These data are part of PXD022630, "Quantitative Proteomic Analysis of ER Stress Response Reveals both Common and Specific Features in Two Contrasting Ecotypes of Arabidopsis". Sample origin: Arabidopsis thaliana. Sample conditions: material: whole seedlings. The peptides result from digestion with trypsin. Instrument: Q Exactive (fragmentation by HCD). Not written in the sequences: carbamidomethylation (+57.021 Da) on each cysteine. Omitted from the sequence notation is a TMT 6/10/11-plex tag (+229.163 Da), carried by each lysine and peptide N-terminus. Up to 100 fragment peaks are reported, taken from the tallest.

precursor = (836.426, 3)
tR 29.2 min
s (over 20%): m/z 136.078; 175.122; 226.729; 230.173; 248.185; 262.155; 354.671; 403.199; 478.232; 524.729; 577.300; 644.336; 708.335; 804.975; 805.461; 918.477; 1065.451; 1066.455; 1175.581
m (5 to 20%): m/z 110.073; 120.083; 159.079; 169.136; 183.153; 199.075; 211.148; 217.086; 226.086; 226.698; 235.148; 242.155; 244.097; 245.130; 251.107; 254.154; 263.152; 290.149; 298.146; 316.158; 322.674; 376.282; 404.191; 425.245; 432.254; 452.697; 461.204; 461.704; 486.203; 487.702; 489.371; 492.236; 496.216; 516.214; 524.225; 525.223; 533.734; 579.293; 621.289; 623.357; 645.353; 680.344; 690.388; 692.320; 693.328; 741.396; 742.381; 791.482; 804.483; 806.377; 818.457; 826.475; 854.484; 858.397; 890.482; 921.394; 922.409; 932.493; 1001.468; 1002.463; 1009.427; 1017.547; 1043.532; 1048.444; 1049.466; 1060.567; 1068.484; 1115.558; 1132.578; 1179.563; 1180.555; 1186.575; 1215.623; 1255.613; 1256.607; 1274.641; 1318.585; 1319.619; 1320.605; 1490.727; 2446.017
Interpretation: AMM(+15.99)EPLVDTVDQNQIVTDSR (0.95); alternatively AM(+15.99)MEPLVDTVDQNQIVTDSR (0.05)
These differ only in where the modification sits.
Mods: oxidation on M3; Elemental formula: C101[13C]4H176N27[15N]O38S2; Share of listed intensity explained: 40%; Bond coverage: 15 of 19; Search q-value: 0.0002; Precursor neutral mass: 2506.256 Da
Assigned peaks (top candidate): {"b4": 708.335, "y2": 262.155, "b6": 918.477, "cleaved tag": 230.173, "y5": 577.300, "y10": 1175.581, "y4": 478.232, "b4-CH4SO": 644.336, "y1": 175.122, "b7": 1017.547, "y8": 932.493, "y6": 690.388, "internal VDT-H2O": 298.146, "b3": 579.293, "y7": 818.457, "b6-CH4SO": 854.484, "a6": 890.482, "b8": 1132.578, "y4-NH3": 461.204, "y11": 1274.641, "y9-NH3": 1043.532, "b2": 432.254, "a4": 680.344, "internal PLVD": 425.245, "b9-H2O": 1215.623, "y2-NH3": 245.130, "internal VDT": 316.158, "internal DQNQ": 486.203, "y13": 1490.727, "b5-CH4SO": 741.396}